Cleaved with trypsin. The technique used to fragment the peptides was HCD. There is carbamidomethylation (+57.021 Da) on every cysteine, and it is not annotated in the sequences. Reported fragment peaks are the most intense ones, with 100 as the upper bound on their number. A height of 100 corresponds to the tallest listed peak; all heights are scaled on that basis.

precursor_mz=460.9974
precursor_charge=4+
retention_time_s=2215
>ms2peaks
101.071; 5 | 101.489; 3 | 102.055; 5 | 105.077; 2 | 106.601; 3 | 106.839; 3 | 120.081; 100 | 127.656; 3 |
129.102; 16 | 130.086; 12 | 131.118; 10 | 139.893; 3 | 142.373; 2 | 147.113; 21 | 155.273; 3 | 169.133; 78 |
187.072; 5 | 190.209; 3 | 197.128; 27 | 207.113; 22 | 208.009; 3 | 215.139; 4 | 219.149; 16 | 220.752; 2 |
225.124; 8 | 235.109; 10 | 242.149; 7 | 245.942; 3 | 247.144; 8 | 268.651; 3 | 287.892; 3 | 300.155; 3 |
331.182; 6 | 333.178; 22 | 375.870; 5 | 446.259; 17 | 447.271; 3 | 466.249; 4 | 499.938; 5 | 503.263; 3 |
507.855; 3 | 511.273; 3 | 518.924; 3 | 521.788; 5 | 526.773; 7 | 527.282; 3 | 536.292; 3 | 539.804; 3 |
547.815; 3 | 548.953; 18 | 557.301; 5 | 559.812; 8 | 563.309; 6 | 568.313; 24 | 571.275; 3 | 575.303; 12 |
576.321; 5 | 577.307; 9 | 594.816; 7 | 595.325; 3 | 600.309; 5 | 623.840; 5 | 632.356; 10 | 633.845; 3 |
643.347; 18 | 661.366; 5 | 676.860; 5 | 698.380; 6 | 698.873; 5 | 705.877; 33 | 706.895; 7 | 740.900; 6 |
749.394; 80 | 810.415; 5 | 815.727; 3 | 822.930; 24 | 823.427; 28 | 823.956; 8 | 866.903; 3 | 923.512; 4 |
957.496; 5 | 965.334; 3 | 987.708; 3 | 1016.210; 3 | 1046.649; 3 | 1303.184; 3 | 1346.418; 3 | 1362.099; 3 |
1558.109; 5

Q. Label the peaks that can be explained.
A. 147.113 = y1, 333.178 = y3, 446.259 = y4, 575.303 = y5, 568.313 = y10^2, 705.877 = y12^2, 749.394 = y13^2, 499.938 = y13^3, 822.930 = y14^2, 548.953 = y14^3, 197.128 = b2, 577.307 = b10^2, 633.845 = b11^2, 129.102 = y1-H2O, 130.086 = y1-NH3, 557.301 = y5-H2O, 511.273 = y9-NH3^2, 623.840 = y11-NH3^2, 169.133 = a2, 187.072 = internal GE, 207.113 = internal FS-CO, 219.149 = internal VF-CO, 235.109 = internal FS, 247.144 = internal VF, 300.155 = internal EIG, 101.071 = Q immonium, 102.055 = E immonium, 120.081 = F immonium, 823.427 = y14^2 isotope

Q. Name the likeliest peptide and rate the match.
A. PVFSFQPRGHLEIGEK
Estimated probability: 0.99

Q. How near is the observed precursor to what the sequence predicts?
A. Compared with the calculated m/z (460.9981), the error amounts to -1.4 ppm.